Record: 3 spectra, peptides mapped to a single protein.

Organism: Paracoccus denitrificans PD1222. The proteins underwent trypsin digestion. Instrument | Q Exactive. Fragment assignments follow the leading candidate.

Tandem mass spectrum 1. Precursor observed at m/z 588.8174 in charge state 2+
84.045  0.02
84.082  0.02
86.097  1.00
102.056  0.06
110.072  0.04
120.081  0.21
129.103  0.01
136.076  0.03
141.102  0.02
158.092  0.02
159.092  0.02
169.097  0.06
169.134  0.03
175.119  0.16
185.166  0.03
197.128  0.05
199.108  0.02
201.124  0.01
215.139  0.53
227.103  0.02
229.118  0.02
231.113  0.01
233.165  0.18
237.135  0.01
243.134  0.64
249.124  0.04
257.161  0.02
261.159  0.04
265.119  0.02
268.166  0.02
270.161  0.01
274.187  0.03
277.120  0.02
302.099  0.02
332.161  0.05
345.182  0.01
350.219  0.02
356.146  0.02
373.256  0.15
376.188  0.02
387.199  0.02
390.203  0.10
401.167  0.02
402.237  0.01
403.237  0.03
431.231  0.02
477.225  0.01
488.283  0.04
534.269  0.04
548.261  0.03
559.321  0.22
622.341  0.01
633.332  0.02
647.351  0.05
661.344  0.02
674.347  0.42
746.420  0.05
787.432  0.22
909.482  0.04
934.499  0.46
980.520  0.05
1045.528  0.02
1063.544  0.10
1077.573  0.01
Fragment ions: y1 (175.119), y2 (274.187), y3 (373.256), y4 (488.283), y5 (559.321), y6 (674.347), y7 (787.432), y8 (934.499), y9 (1063.544), b2 (243.134), b3 (390.203), y1-NH3 (158.092), y2-NH3 (257.161), y9-H2O (1045.528), a2 (215.139), int(ID-CO) (201.124), int(ID) (229.118), int(FI-CO) (233.165), int(EF-CO) (249.124), int(FI) (261.159), int(EF) (277.120), int(DAD) (302.099), int(FID) (376.188), int(DADV) (401.167), imm(E-H2O) (84.045), imm(L/I) (86.097), imm(E) (102.056), imm(F) (120.081)
ID: IEFIDADVVR
P(correct): 0.99

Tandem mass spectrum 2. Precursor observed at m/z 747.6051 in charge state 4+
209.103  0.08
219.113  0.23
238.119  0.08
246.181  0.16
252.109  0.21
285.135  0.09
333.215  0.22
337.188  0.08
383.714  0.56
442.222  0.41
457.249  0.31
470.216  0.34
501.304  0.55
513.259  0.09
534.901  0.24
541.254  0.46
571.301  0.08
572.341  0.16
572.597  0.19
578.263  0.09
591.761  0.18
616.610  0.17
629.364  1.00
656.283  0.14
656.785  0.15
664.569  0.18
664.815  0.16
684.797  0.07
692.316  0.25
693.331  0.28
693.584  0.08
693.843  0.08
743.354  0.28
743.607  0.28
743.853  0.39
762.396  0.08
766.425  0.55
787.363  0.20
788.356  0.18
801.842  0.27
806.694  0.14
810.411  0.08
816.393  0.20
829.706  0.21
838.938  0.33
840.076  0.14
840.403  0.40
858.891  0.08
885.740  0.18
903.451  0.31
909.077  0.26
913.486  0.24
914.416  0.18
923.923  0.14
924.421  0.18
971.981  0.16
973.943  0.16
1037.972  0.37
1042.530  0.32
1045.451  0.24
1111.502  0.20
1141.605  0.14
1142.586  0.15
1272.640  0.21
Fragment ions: y2 (246.181), y3 (333.215), y5 (501.304), y6 (572.341), y7 (629.364), y8 (766.425), y8^2 (383.714), y9 (913.486), y9^2 (457.249), y10 (1042.530), y11 (1141.605), y11^2 (571.301), y12 (1272.640), y15^2 (810.411), y16^2 (838.938), y17^2 (903.451), y18^2 (971.981), y23^3 (816.393), y24^3 (840.076), y25^4 (664.569), b2 (219.113), b4 (470.216), b5 (541.254), b9 (914.416), b10 (1045.451), b11^2 (591.761), b12^2 (656.283), b13^2 (684.797), b15^2 (801.842), b15^3 (534.901), b16^3 (572.597), b17^2 (923.923), b19^2 (1037.972), b19^3 (692.316), b20^2 (1111.502), b23^3 (829.706), b25^3 (885.740), y10-NH3^2 (513.259), a4 (442.222), parent-NH3^4 (743.354), int(HA) (209.103), int(NH) (252.109), int(FH) (285.135), b12^2 13C (656.785), y25^4 13C (664.815), parent-NH3^4 13C (743.607), parent-NH3^4 13C2 (743.853), y24^3 13C (840.403), b17^2 13C (924.421)
ID: AFNHASGTQMHEGPHLMVEFHGAPASVK
P(correct): 0.99

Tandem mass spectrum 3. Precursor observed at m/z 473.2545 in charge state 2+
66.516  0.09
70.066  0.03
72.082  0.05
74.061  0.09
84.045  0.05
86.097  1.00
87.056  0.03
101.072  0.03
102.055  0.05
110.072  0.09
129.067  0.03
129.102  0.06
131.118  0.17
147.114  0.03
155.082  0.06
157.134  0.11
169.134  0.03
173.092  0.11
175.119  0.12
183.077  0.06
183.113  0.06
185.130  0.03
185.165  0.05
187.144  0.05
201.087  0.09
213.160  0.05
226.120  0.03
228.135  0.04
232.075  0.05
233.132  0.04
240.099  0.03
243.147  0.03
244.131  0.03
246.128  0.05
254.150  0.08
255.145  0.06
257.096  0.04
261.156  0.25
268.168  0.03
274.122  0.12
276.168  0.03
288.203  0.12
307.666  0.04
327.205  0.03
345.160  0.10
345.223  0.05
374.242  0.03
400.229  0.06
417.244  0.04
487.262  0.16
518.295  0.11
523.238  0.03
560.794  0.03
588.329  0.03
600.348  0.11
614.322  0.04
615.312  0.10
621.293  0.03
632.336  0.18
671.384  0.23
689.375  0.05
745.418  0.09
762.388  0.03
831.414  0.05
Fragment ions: y1 (175.119), y2 (288.203), y3 (417.244), y4 (518.295), y5 (632.336), y6 (745.418), b2 (201.087), y5-H2O (614.322), y5-NH3 (615.312), y5-H2O^2 (307.666), b2-H2O (183.077), a1 (102.055), a2 (173.092), int(AL-CO) (157.134), int(AL) (185.130), int(LN) (228.135), imm(T) (74.061), imm(E-H2O) (84.045), imm(L/I) (86.097), imm(N) (87.056)
ID: EALNTELR
P(correct): 0.99

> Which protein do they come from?
D-lactate dehydrogenase (cytochrome) (Pden_2187, A1B435).

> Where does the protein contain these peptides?
EALNTELR (116-123), IEFIDADVVR (248-257), AFNHASGTQMHEGPHLMVEFHGAPASVK (258-285).

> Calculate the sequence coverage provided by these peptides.
46 of 459 residues; coverage 10%.